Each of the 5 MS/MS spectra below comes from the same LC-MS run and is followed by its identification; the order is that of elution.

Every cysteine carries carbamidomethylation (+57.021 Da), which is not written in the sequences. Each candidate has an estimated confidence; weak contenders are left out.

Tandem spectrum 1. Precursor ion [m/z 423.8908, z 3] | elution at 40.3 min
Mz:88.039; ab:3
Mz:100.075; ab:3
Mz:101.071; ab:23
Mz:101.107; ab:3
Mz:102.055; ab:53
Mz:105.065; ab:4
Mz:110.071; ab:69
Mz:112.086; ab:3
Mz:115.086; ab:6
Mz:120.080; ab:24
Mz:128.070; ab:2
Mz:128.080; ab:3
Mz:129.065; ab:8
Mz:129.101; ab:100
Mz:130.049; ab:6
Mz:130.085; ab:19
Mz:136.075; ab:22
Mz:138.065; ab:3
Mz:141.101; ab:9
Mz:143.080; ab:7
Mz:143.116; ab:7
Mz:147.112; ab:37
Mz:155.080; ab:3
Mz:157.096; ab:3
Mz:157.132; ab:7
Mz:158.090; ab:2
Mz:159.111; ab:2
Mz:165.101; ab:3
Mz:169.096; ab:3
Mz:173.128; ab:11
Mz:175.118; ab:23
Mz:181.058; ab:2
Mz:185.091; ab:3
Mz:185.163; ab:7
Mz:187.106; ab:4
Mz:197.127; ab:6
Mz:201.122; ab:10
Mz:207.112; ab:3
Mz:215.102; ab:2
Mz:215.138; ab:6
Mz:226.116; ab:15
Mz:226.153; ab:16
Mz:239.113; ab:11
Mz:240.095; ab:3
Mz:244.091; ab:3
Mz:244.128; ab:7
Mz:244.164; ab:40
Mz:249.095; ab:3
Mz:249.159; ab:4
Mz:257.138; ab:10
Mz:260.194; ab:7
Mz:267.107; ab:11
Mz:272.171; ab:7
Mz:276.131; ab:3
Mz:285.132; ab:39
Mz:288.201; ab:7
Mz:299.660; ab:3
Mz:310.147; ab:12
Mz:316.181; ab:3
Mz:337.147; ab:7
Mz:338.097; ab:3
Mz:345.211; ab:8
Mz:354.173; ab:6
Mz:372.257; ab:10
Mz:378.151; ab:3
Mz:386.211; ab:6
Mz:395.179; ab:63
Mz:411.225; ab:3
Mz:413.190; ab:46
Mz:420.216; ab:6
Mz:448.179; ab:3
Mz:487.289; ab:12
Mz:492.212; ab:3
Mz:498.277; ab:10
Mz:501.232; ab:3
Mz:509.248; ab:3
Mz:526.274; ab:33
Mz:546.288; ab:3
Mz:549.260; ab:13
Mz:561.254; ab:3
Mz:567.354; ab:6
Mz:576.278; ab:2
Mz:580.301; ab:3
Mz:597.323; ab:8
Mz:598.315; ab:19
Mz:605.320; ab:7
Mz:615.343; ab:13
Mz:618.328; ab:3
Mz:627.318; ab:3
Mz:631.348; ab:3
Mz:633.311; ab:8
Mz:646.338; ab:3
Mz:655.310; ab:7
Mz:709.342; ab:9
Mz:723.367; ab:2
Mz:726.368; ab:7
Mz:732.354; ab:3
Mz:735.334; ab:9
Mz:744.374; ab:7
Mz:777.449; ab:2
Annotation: 147.112 y1; 244.164 y2; 372.257 y3; 615.343 y5; 285.132 b2; 413.190 b3; 526.274 b4; 655.310 b5; 129.101 y1-H2O; 130.085 y1-NH3; 226.153 y2-H2O; 598.315 y5-NH3; 299.660 y5-NH3^2; 726.368 y6-H2O; 395.179 b3-H2O; 509.248 b4-NH3; 257.138 a2; 498.277 a4; 627.318 a5; 244.091 int. QD; 244.128 int. DK; 276.131 int. FQ; 88.039 imm D; 101.071 imm Q; 101.107 imm K; 102.055 imm E; 110.071 imm H; 120.080 imm F
ID: HFQLEQDKPK (99%)
Elemental formula: C57H88N16O17; Share of listed intensity explained: 61%; Backbone bonds with an ion: 7 of 9; Precursor neutral mass: 1268.651 Da

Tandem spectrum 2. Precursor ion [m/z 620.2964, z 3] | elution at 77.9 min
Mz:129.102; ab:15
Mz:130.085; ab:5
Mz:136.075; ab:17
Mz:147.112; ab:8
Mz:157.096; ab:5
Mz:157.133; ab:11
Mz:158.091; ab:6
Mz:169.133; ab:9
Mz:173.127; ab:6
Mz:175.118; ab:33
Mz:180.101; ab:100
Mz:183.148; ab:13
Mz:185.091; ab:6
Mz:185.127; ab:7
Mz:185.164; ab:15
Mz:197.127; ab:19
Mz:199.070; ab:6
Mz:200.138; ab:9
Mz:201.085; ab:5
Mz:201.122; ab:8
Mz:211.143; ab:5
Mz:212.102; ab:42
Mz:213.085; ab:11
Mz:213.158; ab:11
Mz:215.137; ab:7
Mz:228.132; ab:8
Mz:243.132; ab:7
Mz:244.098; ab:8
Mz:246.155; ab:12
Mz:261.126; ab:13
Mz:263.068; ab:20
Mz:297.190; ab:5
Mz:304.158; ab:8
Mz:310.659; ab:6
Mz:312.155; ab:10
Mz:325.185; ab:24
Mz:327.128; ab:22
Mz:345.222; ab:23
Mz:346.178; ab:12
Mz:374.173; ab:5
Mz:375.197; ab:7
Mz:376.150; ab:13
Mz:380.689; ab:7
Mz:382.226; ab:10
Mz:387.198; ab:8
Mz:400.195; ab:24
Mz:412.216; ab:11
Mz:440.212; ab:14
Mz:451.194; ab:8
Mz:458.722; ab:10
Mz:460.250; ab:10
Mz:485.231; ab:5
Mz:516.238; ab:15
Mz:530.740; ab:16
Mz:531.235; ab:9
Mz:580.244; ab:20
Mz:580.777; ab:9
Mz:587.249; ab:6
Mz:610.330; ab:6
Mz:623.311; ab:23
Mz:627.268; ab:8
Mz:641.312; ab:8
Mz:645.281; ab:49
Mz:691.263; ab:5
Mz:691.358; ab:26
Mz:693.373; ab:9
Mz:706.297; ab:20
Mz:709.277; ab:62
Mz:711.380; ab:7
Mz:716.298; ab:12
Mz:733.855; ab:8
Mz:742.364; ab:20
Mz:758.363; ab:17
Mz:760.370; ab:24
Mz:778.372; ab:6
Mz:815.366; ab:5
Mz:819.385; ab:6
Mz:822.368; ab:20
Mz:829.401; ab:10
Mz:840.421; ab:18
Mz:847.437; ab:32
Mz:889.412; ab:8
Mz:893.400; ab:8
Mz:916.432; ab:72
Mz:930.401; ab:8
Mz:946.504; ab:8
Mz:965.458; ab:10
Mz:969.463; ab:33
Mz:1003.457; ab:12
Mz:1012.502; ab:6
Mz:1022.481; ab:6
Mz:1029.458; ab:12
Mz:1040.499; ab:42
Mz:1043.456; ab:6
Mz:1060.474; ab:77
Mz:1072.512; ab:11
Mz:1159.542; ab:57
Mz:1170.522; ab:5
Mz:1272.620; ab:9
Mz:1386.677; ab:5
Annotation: 175.118 y1; 246.155 y2; 345.222 y3; 460.250 y4; 623.311 y5; 760.370 y6; 380.689 y6^2; 889.412 y7; 1003.457 y8; 1060.474 y9; 530.740 y9^2; 1159.542 y10; 1272.620 y11; 1386.677 y12; 742.364 y13^2; 261.126 b2; 376.150 b3; 587.249 b5; 158.091 y1-NH3; 1043.456 y9-NH3; 733.855 y13-NH3^2; 197.127 b2-CH4SO; 312.155 b3-CH4SO; 325.185 int. PNI; 327.128 int. DPN; 440.212 int. DPNI; 136.075 imm Y
ID: IM(ox)DPNIVGNEHYDVAR (99%)
Elemental formula: C79H123N23O27S; Share of listed intensity explained: 32%; Backbone bonds with an ion: 14 of 15; Precursor neutral mass: 1857.867 Da

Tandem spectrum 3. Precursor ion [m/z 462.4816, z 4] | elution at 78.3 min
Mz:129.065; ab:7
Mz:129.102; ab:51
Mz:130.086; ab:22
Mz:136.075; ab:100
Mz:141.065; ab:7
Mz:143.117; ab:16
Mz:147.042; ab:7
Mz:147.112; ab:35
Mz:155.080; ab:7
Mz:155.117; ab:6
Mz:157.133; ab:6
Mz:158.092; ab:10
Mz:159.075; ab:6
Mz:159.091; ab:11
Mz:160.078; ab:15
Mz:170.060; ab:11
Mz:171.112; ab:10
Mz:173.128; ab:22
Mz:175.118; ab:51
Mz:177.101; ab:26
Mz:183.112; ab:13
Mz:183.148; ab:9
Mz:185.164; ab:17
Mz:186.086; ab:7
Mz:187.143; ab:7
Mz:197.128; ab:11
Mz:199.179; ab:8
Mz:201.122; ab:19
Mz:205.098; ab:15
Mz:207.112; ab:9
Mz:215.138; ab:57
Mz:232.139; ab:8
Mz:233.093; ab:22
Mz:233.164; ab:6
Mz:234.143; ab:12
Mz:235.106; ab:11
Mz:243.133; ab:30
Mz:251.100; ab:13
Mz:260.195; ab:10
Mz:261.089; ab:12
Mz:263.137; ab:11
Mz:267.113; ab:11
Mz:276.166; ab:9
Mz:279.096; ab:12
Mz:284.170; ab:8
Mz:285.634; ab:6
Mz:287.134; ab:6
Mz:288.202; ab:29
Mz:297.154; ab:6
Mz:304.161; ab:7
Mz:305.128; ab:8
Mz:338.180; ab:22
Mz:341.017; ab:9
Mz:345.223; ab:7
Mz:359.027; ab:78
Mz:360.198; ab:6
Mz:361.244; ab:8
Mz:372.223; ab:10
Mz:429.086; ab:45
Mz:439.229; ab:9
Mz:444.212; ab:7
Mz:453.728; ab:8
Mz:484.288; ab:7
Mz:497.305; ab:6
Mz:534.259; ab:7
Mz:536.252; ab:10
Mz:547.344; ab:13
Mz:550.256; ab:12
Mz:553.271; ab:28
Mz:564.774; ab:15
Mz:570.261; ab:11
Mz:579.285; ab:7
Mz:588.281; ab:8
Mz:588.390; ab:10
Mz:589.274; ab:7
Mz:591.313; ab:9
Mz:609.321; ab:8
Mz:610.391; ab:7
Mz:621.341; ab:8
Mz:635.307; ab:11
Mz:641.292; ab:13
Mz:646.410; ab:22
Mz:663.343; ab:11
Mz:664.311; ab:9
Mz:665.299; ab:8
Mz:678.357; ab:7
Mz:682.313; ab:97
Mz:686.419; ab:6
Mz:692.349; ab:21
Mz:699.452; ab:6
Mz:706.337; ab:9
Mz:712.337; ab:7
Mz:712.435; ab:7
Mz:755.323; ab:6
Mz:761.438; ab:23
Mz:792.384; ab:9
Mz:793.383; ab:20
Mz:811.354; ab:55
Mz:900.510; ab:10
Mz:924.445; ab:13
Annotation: 147.112 y1; 234.143 y2; 484.288 y4; 621.341 y5; 924.445 y8; 564.774 y10^2; 186.086 b2; 287.134 b3; 682.313 b13^2; 129.102 y1-H2O; 130.086 y1-NH3; 453.728 y8-H2O^2; 588.281 b6-H2O; 158.092 a2; 338.180 int. HLS; 136.075 imm Y
ID: ANTVYGLGFSSEHHLSK (99%)
Elemental formula: C82H123N23O26; Share of listed intensity explained: 27%; Backbone bonds with an ion: 8 of 16; Precursor neutral mass: 1845.897 Da

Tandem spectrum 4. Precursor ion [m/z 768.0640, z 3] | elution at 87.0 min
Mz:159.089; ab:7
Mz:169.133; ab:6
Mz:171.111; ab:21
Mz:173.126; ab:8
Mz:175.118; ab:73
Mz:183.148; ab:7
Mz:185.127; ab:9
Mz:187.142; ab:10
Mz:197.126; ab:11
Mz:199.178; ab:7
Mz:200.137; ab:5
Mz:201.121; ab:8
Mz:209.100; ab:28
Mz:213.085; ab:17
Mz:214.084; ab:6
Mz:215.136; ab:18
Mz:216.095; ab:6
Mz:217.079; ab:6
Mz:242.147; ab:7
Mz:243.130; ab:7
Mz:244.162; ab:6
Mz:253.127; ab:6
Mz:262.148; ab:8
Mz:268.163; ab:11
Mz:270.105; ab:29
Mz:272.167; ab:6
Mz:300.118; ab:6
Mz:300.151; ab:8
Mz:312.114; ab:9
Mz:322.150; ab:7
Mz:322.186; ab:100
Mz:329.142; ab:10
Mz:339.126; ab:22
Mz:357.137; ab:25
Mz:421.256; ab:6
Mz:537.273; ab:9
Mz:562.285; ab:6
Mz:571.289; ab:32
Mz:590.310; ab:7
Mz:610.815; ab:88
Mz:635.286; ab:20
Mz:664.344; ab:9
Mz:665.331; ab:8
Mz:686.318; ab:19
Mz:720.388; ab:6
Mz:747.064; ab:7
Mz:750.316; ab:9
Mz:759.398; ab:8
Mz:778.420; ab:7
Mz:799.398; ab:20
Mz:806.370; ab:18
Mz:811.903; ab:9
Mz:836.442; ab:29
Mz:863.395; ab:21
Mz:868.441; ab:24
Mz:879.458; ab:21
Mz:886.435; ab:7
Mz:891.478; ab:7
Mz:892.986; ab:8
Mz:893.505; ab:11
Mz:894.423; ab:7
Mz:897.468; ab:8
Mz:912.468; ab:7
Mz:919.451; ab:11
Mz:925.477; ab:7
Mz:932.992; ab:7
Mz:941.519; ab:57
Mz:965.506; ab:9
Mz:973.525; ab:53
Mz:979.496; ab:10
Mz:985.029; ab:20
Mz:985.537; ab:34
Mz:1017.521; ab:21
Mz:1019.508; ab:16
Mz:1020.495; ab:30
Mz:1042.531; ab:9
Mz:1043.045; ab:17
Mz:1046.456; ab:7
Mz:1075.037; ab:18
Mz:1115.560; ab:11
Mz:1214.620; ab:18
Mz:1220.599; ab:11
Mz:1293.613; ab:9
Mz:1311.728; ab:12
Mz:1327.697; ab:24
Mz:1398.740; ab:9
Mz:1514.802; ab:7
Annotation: 175.118 y1; 322.150 y2; 635.286 y5; 750.316 y6; 863.395 y7; 811.903 y13^2; 868.441 y14^2; 973.525 y16^2; 270.105 b3; 357.137 b4; 720.388 b13^2; 571.289 y5-CH4SO; 686.318 y6-CH4SO; 799.398 y7-CH4SO; 836.442 y14-CH4SO^2; 941.519 y16-CH4SO^2; 339.126 b4-H2O; 329.142 a4; 300.118 int. PDS
ID: GPDSPLLQRPQHLIDQGQM(ox)R (90%)
Elemental formula: C97H160N32O31S; Share of listed intensity explained: 34%; Backbone bonds with an ion: 9 of 19; Precursor neutral mass: 2301.170 Da

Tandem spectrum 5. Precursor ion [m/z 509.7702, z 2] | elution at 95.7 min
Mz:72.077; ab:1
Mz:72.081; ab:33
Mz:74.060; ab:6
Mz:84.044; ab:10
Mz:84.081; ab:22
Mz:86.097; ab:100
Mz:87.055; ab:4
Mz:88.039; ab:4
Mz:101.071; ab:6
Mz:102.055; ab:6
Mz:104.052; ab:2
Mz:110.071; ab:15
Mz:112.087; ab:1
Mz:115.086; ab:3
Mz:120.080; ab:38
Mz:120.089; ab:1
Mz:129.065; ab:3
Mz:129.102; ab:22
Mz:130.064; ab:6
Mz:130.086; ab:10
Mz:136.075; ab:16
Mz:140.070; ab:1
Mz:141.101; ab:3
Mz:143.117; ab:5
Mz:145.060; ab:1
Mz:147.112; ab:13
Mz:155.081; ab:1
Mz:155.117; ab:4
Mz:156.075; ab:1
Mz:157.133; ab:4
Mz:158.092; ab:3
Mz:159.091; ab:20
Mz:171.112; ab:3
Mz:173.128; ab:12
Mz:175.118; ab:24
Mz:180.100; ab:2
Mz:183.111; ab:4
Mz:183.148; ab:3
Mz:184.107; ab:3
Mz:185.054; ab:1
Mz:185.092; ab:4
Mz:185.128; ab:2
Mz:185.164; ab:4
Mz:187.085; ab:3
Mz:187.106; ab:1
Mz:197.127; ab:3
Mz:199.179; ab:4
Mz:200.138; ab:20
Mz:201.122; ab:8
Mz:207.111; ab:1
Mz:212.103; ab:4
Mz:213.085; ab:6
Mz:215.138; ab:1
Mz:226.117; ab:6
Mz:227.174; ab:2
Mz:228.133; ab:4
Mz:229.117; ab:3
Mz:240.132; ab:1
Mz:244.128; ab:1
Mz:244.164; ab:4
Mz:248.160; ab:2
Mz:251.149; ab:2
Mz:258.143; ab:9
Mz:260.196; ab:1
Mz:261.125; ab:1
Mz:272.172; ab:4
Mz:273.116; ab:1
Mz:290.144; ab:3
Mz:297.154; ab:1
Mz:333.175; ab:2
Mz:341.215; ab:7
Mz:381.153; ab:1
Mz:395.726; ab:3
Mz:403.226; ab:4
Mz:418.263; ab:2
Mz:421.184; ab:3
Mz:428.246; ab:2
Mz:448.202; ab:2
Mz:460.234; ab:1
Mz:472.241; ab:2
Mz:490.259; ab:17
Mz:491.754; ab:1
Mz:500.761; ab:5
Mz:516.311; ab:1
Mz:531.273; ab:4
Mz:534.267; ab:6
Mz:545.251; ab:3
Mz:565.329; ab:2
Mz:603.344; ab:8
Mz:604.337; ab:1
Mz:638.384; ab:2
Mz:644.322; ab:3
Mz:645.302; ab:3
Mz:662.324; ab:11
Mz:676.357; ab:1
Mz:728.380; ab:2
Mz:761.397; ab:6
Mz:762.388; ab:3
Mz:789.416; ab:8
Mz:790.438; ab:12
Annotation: 175.118 y1; 290.144 y2; 421.184 y3; 534.267 y4; 662.324 y5; 761.397 y6; 145.060 b2; 258.143 b3; 158.092 y1-NH3; 273.116 y2-NH3; 644.322 y5-H2O; 645.302 y5-NH3; 240.132 b3-H2O; 500.761 p-H2O^2; 341.215 int. LVQ; 72.081 imm V; 84.044 imm Q-NH3; 86.097 imm L/I; 88.039 imm D; 101.071 imm Q; 104.052 imm M; 112.087 imm R-NH3
ID: SGLVQLMDR (99%)
Elemental formula: C42H75N13O14S; Share of listed intensity explained: 37%; Backbone bonds with an ion: 7 of 8; Precursor neutral mass: 1017.526 Da

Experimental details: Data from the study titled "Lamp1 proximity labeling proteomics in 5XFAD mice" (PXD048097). The sample analysed here came from Mus musculus. Experimental condition: treatment: proximity labeling with Lamp1 bait. Cleaved with trypsin. For these measurements the instrument was Q Exactive and fragmentation was done by HCD.